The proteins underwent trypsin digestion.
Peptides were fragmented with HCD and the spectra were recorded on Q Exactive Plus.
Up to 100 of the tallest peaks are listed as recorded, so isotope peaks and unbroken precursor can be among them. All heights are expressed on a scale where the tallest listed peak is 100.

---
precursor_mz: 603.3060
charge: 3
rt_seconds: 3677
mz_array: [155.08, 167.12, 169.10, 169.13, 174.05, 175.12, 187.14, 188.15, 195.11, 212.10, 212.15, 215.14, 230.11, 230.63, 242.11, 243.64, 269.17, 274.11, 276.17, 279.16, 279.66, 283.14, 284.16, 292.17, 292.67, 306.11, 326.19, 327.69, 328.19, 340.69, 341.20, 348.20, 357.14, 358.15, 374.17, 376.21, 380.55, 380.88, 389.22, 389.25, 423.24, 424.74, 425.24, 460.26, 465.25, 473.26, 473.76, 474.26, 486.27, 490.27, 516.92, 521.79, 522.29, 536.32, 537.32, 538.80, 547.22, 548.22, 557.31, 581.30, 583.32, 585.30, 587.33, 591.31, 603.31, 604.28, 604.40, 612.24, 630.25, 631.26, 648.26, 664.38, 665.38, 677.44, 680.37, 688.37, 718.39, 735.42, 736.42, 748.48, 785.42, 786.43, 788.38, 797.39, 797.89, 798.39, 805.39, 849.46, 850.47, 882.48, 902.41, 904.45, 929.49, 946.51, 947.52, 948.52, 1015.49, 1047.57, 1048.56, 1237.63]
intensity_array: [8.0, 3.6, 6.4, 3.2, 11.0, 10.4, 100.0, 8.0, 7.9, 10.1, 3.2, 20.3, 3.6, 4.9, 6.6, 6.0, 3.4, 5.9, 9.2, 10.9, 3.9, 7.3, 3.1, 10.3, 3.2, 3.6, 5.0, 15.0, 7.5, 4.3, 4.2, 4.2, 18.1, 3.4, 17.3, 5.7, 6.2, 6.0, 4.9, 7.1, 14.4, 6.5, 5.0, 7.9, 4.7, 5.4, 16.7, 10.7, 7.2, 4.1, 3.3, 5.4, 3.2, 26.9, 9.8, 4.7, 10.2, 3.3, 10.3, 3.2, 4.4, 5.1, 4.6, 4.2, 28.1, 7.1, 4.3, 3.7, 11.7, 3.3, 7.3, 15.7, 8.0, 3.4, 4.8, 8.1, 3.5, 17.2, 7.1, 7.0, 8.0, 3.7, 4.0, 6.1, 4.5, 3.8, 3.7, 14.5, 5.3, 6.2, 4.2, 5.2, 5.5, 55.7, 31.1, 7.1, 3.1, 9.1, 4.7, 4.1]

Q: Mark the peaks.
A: 175.12 y1 +R, 276.17 y2 +T, 389.25 y3 +I, 536.32 y4 +F, 664.38 y5 +Q, 735.42 y6 +A, 849.46 y7 +N, 946.51 y8 +P, 473.76 y8++, 1047.57 y9 +T, 1237.63 y10 +W(kyn), 797.39 y14++, 215.14 b2 +TL, 718.39 y6-NH3, 929.49 y8-NH3, 465.25 y8-NH3++, 788.38 y14-H2O++, 187.14 a2, 603.31 p+++, 155.08 PG internal, 212.10 PN internal, 242.11 PGS internal, 283.14 PNA internal, 306.11 DW(kyn) internal, 357.14 PGSD internal, 389.22 QFI internal, 460.26 AQFI internal, 490.27 QFIT internal, 547.22 PGSDW(kyn) internal, 188.15 a2 13C, 358.15 PGSD internal 13C, 474.26 y8++ 13C, 537.32 y4 13C, 548.22 PGSDW(kyn) internal 13C, 665.38 y5 13C, 736.42 y6 13C, 797.89 y14++ 13C, 798.39 y14++ 13C2, 850.47 y7 13C, 947.52 y8 13C, 948.52 y8 13C2

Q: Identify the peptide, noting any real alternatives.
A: {"TLPGSDW(kyn)TPNAQFITR": "85%"}

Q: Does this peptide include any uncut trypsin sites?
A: Missed cleavages: none.

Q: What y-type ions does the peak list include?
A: y1, y2, y3, y4, y5, y6, y7, y8, y9, y10 and y14.